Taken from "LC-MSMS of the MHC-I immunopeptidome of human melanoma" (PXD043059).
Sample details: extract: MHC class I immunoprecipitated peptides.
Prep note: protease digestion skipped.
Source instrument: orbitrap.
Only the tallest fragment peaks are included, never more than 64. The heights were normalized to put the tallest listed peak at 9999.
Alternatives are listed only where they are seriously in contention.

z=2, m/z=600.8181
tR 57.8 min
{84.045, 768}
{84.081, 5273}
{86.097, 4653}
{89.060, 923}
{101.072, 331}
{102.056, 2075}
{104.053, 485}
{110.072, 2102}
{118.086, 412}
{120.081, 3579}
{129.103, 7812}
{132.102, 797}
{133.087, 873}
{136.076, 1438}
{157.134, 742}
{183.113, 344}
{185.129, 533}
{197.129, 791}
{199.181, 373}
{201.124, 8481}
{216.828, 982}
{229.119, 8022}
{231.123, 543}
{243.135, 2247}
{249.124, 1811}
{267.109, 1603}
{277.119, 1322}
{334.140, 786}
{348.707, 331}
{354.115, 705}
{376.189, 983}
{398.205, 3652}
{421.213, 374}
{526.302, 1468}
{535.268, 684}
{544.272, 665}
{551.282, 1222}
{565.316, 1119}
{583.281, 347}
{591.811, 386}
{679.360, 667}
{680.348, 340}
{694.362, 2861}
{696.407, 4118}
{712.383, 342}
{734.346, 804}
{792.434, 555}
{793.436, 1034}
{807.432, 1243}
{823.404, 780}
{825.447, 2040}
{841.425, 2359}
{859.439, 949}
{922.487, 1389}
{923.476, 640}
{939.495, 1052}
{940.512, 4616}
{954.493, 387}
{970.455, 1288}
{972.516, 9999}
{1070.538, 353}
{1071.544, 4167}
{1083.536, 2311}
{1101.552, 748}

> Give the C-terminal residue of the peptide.
L/I, that is, leucine or isoleucine.

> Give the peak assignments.
immonium E-H2O at 84.045; immonium K-NH3 at 84.081; immonium L/I at 86.097; immonium E at 102.056; immonium H at 110.072; immonium F at 120.081; y1 at 132.102; a2 at 201.124; b2 at 229.119; y2-H2O at 243.135; int EF-CO at 249.124; int HE at 267.109; int EF at 277.119; int FEG at 334.140; y6^2+ at 348.707; b3 at 376.189; y3 at 398.205; y4 at 526.302; b9^2+ at 535.268; y9^2+ at 551.282; precursor-H2O^2+ at 591.811; y6 at 696.407; y7-H2O at 807.432; y7 at 825.447; b8-H2O at 922.487; b8-NH3 at 923.476; y8 at 972.516; y9-H2O at 1083.536; y9 at 1101.552

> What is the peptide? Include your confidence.
VEFEGLKHEI [confident]

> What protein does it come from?
Protein bicaudal D homolog 2 (BICD2, Q8TD16), residues 203 to 212.

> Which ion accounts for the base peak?
mz=972.516; ion=y8; description=the last 8 residues (FEGLKHEI), charge 1+

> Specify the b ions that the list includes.
b2, b3 and b9.

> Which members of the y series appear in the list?
y1, y3, y4, y6, y7, y8 and y9.